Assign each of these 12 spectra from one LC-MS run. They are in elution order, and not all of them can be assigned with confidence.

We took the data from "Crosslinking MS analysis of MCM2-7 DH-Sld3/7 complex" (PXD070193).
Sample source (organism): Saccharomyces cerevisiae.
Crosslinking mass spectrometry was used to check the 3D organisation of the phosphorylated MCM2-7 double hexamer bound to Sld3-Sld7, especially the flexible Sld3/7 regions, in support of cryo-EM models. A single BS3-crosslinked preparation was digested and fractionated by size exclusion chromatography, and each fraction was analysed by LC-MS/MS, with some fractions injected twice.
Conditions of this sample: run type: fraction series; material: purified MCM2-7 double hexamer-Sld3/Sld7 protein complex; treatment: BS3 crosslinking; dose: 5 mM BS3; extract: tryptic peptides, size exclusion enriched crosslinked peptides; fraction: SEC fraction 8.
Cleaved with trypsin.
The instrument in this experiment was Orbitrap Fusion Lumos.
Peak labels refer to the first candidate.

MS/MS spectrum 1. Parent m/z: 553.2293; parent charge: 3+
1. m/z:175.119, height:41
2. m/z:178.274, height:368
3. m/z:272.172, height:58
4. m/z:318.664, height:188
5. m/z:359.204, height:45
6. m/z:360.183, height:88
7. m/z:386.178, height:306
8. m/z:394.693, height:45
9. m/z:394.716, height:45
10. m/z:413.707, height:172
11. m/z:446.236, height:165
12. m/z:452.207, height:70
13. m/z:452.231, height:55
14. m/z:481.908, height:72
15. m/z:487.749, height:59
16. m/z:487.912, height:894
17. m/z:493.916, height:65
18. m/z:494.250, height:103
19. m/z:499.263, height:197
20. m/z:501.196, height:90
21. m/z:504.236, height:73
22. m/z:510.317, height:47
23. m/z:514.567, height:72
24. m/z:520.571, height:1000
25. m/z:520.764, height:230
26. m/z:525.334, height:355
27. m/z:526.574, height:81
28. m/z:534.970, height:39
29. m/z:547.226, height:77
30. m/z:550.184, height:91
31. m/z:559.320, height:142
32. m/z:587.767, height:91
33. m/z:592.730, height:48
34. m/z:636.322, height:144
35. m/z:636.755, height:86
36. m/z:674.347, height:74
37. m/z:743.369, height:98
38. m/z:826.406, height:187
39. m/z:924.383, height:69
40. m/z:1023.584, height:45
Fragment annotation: 175.119: y1 +R; 272.172: y2 +P; 359.204: y3 +S; 446.236: y4 +S; 559.320: y5 +L; 674.347: y6 +D; 636.755: y10++; 386.178: b3 +RND; 499.263: b4 +I; 636.322: b5 +H; 318.664: b5++; 550.184: b8++ +T[Phospho]S[Phospho]D; 743.369: y7-H3PO4; 924.383: y8-H3PO4; 587.767: y10-H3PO4++; 360.183: b6-H3PO4++; 501.196: b8-H3PO4++; 520.571: p-H3PO4+++; 547.226: p-H2O+++
Candidate: RNDIHT[Phospho]S[Phospho]DLSSPR
Match confidence: 99%
Mods: phosphorylation on T6 and phosphorylation on S7
Formula: C60H102N22O29P2
Monoisotopic mass: 1656.6658 Da
Intensity explained: 49%
Protein match: DNA replication licensing factor MCM4 (MCM4, P30665)

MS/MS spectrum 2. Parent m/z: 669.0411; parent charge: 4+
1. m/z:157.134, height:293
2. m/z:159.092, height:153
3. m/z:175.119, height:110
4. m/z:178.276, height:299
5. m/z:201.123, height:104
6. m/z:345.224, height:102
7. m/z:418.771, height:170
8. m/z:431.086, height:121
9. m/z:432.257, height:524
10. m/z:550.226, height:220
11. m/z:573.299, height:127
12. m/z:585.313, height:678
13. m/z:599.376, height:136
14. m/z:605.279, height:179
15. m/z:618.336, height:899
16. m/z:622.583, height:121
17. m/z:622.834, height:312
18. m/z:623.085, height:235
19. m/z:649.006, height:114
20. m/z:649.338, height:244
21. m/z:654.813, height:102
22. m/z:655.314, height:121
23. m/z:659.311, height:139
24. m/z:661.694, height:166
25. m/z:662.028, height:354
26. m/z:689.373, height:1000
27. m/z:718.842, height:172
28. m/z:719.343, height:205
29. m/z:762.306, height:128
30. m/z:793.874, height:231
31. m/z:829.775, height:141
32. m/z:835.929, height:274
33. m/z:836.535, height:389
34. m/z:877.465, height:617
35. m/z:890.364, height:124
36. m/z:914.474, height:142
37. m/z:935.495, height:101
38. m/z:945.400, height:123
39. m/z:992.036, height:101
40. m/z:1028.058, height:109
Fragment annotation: 175.119: y1 +R; 550.226: b4; 762.306: b6 +PD; 890.364: b7 +Q; 945.400: b15++; 573.299: y5-H3PO4; 793.874: y13-H3PO4++
Candidate: DRYDPDQVDDREQQELSLS[Phospho]ER
Match confidence: 50%
Close rivals: DRYDPDQVDDREQQELS[Phospho]LSER, 40%
The doubt is over which residue is modified.
Protein match: DNA replication licensing factor MCM2 (MCM2, P29469)

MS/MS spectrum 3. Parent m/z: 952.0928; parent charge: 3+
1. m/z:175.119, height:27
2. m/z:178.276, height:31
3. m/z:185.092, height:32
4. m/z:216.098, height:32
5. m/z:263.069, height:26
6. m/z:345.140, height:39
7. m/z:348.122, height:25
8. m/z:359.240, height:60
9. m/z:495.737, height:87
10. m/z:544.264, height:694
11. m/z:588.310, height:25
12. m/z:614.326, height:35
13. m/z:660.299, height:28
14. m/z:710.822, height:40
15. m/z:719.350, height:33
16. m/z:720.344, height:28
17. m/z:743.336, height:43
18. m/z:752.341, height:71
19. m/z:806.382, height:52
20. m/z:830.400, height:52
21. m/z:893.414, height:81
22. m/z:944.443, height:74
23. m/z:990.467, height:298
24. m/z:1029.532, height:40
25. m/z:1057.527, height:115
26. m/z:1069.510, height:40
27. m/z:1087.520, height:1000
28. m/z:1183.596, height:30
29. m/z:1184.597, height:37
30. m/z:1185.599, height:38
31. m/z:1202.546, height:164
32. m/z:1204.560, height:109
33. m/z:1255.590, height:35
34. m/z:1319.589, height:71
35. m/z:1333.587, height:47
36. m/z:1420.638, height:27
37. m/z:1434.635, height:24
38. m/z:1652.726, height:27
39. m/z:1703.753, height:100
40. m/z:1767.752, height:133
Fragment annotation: 175.119: y1 +R; 359.240: y3 +AL; 588.310: y5 +ND; 719.350: y6 +M; 806.382: y7 +S; 893.414: y8 +S; 990.467: y9 +P; 495.737: y9++; 1087.520: y10 +P; 544.264: y10++; 1202.546: y11 +D; 1333.587: y12 +M; 1434.635: y13 +T; 216.098: b2 +TN; 345.140: b3 +E; 614.326: b5 +IR; 830.400: b7 +SE; 944.443: b8 +N; 1057.527: b9 +L; 1204.560: b10 +M[Oxidation]; 1319.589: b11 +D; 660.299: b11++; 1420.638: b12 +T; 710.822: b12++; 1652.726: b14 +TM; 1767.752: b15 +D; 1069.510: y10-H2O; 1255.590: b11-CH4SO; 752.341: b13-H2O++; 1703.753: b15-CH4SO; 1029.532: a9; 185.092: internal PS; 263.069: internal M[Oxidation]D; 348.122: internal TMD
Candidate: TNEIRSENLM[Oxidation]DTTMDPPSSMNDALR
Match confidence: 99%
Mods: oxidation on M10
Formula: C113H188N34O46S3
Monoisotopic mass: 2853.2579 Da
Intensity explained: 95%
Protein match: DNA replication licensing factor MCM7 (MCM7, P38132)

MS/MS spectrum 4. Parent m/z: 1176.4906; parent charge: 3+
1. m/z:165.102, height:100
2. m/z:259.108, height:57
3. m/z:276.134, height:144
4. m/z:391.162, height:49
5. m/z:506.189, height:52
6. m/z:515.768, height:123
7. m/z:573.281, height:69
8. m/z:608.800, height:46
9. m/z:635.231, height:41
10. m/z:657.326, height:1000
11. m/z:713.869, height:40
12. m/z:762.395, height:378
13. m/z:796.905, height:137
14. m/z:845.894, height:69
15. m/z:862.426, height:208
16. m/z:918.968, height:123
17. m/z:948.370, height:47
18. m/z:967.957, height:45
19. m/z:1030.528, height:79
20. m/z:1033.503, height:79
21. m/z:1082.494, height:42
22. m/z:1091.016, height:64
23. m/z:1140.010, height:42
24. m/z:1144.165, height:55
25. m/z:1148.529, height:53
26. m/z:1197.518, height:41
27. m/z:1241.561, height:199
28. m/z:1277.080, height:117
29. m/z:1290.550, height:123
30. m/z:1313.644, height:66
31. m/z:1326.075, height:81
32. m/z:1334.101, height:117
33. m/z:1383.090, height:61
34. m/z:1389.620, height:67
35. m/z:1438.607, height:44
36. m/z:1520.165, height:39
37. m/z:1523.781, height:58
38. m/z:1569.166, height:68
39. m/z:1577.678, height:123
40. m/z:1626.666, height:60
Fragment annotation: 1030.528: y8; 515.768: y8++; 573.281: y9++ +D; 608.800: y10++ +A; 1313.644: y11 +P; 657.326: y11++; 713.869: y12++ +L; 1523.781: y13 +P; 762.395: y13++; 845.894: y14++ +S[Phospho]; 967.957: y16++ +IM; 1082.494: y18++ +ND; 1140.010: y19++ +D; 1197.518: y20++ +D; 1290.550: y22++ +GE; 1326.075: y23++ +A; 1383.090: y24++ +N; 1569.166: y27++ +DEQ; 1626.666: y28++ +D; 276.134: b2 +FQ; 391.162: b3 +D; 506.189: b4 +D; 635.231: b5 +E; 948.370: b8 +QNA; 796.905: y14-H3PO4++; 862.426: y15-H3PO4++; 918.968: y16-H3PO4++; 1033.503: y18-H3PO4++; 1091.016: y19-H3PO4++; 1148.529: y20-H3PO4++; 1241.561: y22-H3PO4++; 1277.080: y23-H3PO4++; 1334.101: y24-H3PO4++; 1438.607: y25-NH3++; 1520.165: y27-H3PO4++; 1577.678: y28-H3PO4++; 259.108: b2-NH3
Candidate: FQDDEQNAGEDDNDIMS[Phospho]PLPADEEAELQRR
Match confidence: 99%
Mods: phosphorylation on S17
Formula: C140H216N41O62PS
Monoisotopic mass: 3526.4468 Da
Intensity explained: 95%
Protein match: DNA replication licensing factor MCM3 (MCM3, P24279)

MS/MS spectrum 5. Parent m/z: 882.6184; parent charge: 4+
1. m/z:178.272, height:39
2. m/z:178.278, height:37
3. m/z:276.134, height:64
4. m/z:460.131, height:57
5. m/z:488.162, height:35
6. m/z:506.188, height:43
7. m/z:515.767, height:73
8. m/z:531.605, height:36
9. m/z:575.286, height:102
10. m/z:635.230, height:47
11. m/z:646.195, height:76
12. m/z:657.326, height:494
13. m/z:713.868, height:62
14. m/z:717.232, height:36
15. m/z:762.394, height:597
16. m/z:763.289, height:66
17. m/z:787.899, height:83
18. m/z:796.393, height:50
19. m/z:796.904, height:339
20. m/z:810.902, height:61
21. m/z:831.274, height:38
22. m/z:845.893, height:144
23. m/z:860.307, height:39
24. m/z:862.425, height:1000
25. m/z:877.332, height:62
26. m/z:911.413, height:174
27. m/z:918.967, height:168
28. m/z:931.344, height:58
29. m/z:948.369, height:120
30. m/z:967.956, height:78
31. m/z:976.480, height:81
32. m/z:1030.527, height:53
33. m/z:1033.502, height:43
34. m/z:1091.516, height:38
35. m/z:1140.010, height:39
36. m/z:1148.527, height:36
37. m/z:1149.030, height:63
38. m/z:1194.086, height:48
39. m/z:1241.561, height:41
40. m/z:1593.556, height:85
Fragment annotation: 1030.527: y8; 515.767: y8++; 657.326: y11++ +PAD; 713.868: y12++ +L; 762.394: y13++ +P; 845.893: y14++ +S[Phospho]; 911.413: y15++ +M; 967.956: y16++ +I; 1140.010: y19++ +DND; 276.134: b2 +FQ; 506.188: b4 +DD; 635.230: b5 +E; 763.289: b6 +Q; 877.332: b7 +N; 948.369: b8 +A; 1593.556: b14; 796.904: y14-H3PO4++; 862.425: y15-H3PO4++; 918.967: y16-H3PO4++; 976.480: y17-H3PO4++; 1033.502: y18-H3PO4++; 1148.527: y20-H3PO4++; 1241.561: y22-H3PO4++; 860.307: b7-NH3; 931.344: b8-NH3; 460.131: internal DDND; 488.162: internal QDDE; 1149.030: y20-H3PO4++ iso1
Candidate: FQDDEQNAGEDDNDIMS[Phospho]PLPADEEAELQRR
Match confidence: 99%
Mods: phosphorylation on S17
Formula: C140H216N41O62PS
Monoisotopic mass: 3526.4468 Da
Intensity explained: 87%
Protein match: DNA replication licensing factor MCM3 (MCM3, P24279)

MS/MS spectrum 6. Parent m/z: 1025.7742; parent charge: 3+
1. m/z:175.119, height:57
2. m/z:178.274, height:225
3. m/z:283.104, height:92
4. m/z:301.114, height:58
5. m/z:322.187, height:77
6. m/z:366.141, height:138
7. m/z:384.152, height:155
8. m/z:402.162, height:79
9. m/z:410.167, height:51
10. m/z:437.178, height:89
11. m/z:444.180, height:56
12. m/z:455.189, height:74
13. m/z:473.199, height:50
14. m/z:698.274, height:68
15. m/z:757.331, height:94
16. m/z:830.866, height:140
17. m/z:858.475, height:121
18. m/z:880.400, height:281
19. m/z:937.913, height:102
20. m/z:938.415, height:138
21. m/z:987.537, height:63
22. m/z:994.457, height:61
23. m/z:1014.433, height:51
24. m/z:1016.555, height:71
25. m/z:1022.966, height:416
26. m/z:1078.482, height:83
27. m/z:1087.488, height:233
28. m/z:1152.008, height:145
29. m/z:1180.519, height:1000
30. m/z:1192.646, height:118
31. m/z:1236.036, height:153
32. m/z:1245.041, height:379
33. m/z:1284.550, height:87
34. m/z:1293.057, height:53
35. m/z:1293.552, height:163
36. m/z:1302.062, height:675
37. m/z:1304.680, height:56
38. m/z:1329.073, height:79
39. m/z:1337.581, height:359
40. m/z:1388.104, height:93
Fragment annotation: none made
Candidate: no peptide assigned

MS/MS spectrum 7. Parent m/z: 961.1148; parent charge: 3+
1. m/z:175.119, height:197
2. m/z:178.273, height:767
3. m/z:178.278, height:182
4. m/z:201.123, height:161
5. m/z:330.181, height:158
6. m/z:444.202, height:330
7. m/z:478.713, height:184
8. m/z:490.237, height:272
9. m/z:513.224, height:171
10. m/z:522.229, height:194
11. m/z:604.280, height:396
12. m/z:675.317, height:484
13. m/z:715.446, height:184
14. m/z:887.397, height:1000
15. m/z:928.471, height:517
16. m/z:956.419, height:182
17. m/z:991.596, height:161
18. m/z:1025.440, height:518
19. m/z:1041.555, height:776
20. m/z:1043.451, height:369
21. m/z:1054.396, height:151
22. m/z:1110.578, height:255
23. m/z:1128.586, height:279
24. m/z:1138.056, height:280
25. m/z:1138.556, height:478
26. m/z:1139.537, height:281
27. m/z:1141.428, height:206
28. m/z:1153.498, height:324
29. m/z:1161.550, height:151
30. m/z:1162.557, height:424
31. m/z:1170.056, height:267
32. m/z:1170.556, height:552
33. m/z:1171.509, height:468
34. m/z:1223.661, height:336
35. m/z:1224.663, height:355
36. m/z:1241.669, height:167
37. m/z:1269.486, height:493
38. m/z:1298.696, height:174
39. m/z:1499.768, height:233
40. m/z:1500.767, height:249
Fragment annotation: 175.119: y1 +R; 490.237: y4 +SNN; 604.280: y5 +N; 675.317: y6 +A; 887.397: y8 +PD; 444.202: y8++; 1054.396: y9 +S[Phospho]; 1141.428: y10 +S; 1269.486: y12 +GA; 201.123: b2 +IS; 928.471: b8; 1041.555: b9 +I; 1128.586: b10 +S; 1241.669: b11 +I; 1298.696: b12 +G; 1499.768: b14 +SN; 1139.537: b22++; 956.419: y9-H3PO4; 478.713: y9-H3PO4++; 1043.451: y10-H3PO4; 522.229: y10-H3PO4++; 1171.509: y12-H3PO4; 330.181: b3-H2O; 1110.578: b10-H2O; 1223.661: b11-H2O; 1224.663: b11-H2O iso1; 1500.767: b14 iso1
Candidate: ISFLAC[Carbamidomethyl]HVISIGSNIGASS[Phospho]PDANSNNR
Match confidence: 99%
Mods: carbamidomethylation on C6 and phosphorylation on S19
Formula: C117H190N37O44PS
Monoisotopic mass: 2880.3226 Da
Intensity explained: 67%
Protein match: DNA replication licensing factor MCM6 (MCM6, P53091)

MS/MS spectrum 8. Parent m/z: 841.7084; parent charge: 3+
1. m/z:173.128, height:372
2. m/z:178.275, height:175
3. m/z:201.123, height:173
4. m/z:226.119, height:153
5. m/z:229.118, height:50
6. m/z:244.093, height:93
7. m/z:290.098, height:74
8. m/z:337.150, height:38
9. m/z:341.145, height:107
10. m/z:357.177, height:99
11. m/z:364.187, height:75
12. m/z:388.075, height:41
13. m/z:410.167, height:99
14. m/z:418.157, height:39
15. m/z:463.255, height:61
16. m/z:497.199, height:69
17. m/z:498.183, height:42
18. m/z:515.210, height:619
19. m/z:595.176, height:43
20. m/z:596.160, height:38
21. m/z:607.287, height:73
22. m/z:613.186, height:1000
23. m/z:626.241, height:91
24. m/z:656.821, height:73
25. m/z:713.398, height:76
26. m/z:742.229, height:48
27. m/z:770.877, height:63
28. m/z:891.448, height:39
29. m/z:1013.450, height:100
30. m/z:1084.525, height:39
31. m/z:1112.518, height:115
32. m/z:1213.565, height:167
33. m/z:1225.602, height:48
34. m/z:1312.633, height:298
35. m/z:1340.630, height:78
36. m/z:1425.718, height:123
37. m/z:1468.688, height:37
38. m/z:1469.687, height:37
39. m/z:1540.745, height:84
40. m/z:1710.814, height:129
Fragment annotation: 388.075: y3 +DS[Phospho]S; 613.186: y5 +PQ; 742.229: y6 +E; 201.123: b2 +TV; 364.187: b3 +Y; 463.255: b4 +V; 713.398: b6 +IH; 1084.525: b9 +PNC[Carbamidomethyl]; 1213.565: b10 +E; 607.287: b10++; 1312.633: b11 +V; 656.821: b11++; 1425.718: b12 +L; 1540.745: b13 +D; 770.877: b13++; 891.448: b15++ +QL; 290.098: y3-H3PO4; 418.157: y4-H3PO4; 515.210: y5-H3PO4; 595.176: y5-H2O; 596.160: y5-NH3; 173.128: a2; 226.119: internal PQ; 229.118: internal EV; 244.093: internal DQ; 341.145: internal PQD; 357.177: internal LDQ
Candidate: TVYVIHPNC[Carbamidomethyl]EVLDQLEPQDS[Phospho]S
Match confidence: 85%
Close rivals: TVYVIHPNC[Carbamidomethyl]EVLDQLEPQDSS[Phospho], 10%
The doubt is over which residue is modified.
Mods: carbamidomethylation on C9 and phosphorylation on S20
Formula: C105H164N27O41PS
Monoisotopic mass: 2522.1036 Da
Intensity explained: 80%
Protein match: DNA replication licensing factor MCM6 (MCM6, P53091)

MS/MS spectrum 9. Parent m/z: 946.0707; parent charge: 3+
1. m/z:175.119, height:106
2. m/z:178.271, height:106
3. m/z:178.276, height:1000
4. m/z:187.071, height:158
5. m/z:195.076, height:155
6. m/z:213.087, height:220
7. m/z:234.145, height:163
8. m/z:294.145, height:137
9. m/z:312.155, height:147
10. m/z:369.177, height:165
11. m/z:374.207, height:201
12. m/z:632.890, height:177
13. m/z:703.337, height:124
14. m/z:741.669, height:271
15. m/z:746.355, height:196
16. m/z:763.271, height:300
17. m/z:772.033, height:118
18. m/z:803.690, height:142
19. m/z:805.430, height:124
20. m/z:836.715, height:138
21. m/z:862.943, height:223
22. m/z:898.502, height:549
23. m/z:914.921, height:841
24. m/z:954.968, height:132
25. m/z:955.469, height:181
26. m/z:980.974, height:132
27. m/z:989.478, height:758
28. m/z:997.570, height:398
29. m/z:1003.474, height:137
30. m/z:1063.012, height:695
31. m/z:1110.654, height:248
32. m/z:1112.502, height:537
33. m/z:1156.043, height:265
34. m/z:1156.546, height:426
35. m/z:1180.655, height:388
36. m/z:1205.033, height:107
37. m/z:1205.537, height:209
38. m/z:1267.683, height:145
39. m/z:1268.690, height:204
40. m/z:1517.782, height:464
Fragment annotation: 175.119: y1 +R; 632.890: y11++; 805.430: y14++ +DDD; 862.943: y15++ +D; 954.968: y17-H3PO4++; 1205.033: y21-H3PO4++; 213.087: b2-H2O; 312.155: b3-H2O; 369.177: b4-H2O; 955.469: y17-H3PO4++ iso1; 1205.537: y21-H3PO4++ iso1
Candidate: ETVGEFS[Phospho]S[Phospho]DDDDDILLELGTRPPR
Match confidence: 90%
Mods: phosphorylation on S7 and phosphorylation on S8
Formula: C113H180N30O51P2
Monoisotopic mass: 2835.1889 Da
Intensity explained: 16%
Protein match: DNA damage checkpoint protein LCD1 (LCD1, Q04377)

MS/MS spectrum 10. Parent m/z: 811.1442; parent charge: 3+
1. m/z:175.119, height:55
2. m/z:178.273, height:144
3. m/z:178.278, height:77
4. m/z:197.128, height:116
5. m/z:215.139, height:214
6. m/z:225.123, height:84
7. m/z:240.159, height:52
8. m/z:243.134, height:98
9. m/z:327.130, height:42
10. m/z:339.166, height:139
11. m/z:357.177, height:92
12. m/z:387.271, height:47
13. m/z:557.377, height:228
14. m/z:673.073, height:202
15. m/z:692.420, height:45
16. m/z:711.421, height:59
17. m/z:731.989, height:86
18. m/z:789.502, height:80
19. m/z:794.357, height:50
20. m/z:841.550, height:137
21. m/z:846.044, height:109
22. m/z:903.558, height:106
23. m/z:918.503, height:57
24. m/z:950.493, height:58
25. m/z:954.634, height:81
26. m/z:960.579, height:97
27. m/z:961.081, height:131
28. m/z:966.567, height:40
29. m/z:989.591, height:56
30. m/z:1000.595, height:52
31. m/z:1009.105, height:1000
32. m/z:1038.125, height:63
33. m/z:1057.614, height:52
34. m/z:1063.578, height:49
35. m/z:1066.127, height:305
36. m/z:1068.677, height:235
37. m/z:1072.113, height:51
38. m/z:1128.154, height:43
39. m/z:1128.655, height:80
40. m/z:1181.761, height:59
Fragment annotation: none made
Candidate: no peptide assigned

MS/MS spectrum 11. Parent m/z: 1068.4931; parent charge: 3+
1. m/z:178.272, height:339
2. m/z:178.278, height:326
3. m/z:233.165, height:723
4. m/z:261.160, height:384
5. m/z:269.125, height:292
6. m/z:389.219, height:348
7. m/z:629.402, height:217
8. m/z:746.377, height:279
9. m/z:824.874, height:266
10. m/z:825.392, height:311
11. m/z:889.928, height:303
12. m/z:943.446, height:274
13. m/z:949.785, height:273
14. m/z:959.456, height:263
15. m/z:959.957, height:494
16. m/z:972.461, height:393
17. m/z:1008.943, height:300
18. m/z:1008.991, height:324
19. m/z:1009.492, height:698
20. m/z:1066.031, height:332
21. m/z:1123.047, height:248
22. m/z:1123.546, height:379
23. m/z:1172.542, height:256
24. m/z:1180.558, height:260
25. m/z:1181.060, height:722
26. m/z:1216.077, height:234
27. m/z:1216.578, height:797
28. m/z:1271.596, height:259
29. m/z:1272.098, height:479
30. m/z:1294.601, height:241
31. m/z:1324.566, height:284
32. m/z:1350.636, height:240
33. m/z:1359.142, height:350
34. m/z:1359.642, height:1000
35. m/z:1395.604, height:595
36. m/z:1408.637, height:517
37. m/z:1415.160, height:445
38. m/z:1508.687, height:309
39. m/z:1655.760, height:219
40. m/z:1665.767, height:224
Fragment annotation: 825.392: y6; 972.461: y7 +F; 1294.601: y10 +ANH; 1408.637: y11 +N; 261.160: b2 +FL; 389.219: b3 +Q; 746.377: b7; 959.456: y16-H3PO4++; 1008.991: y17-H3PO4++; 1123.047: y19-H3PO4++; 1180.558: y20-H3PO4++; 1216.077: y21-H3PO4++; 1359.142: y24-H3PO4++; 233.165: a2; 959.957: y16-H3PO4++ iso1; 1009.492: y17-H3PO4++ iso1; 1123.546: y19-H3PO4++ iso1; 1181.060: y20-H3PO4++ iso1; 1359.642: y24-H3PO4++ iso1
Candidate: FLQGTQADDLVS[Phospho]AIQQNANHFTELFC[Carbamidomethyl]R
Match confidence: 90%
Mods: phosphorylation on S12 and carbamidomethylation on C26
Formula: C136H208N39O47PS
Monoisotopic mass: 3202.4543 Da
Intensity explained: 54%
Protein match: DNA replication licensing factor MCM7 (MCM7, P38132)

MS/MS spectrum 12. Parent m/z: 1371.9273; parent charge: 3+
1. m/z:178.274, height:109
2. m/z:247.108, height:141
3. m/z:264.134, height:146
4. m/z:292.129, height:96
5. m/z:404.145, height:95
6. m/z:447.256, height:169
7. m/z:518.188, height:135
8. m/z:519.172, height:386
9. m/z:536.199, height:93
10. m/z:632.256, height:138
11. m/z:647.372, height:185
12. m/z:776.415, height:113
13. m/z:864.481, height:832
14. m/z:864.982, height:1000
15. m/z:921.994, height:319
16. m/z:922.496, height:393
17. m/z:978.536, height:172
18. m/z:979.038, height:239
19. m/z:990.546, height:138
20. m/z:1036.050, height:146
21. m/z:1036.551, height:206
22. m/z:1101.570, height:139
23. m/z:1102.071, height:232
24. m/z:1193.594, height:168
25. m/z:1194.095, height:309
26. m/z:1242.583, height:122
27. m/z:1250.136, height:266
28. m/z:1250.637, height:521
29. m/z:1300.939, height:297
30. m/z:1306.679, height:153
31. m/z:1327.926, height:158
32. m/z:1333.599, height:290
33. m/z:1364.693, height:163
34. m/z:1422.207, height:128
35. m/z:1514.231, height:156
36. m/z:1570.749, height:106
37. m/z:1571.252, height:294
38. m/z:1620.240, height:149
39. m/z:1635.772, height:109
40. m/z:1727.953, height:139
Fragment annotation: 447.256: y4; 647.372: y6 +SL; 776.415: y7 +E; 990.546: y9 +TL; 1727.953: y15; 864.481: y15++; 921.994: y16++ +D; 978.536: y17++ +I; 1036.050: y18++ +D; 1101.570: y19++ +M; 1242.583: y21++ +S[Phospho]D; 292.129: b2 +QY; 536.199: b4 +ED; 1193.594: y21-H3PO4++; 1250.136: y22-H3PO4++; 1306.679: y23-H3PO4++; 404.145: b3-NH3; 518.188: b4-H2O; 519.172: b4-NH3; 632.256: b5-NH3; 264.134: a2; 864.982: y15++ iso1; 922.496: y16++ iso1; 979.038: y17++ iso1; 1036.551: y18++ iso1; 1102.071: y19++ iso1; 1194.095: y21-H3PO4++ iso1; 1250.637: y22-H3PO4++ iso1
Candidate: QYEDLENS[Phospho]DDDLLS[Phospho]DMDIDPLREELTLESLSNVK
Match confidence: 90%
Mods: phosphorylation on S8 and phosphorylation on S14
Formula: C166H267N41O74P2S
Monoisotopic mass: 4112.7586 Da
Intensity explained: 77%
Protein match: DNA replication licensing factor MCM2 (MCM2, P29469)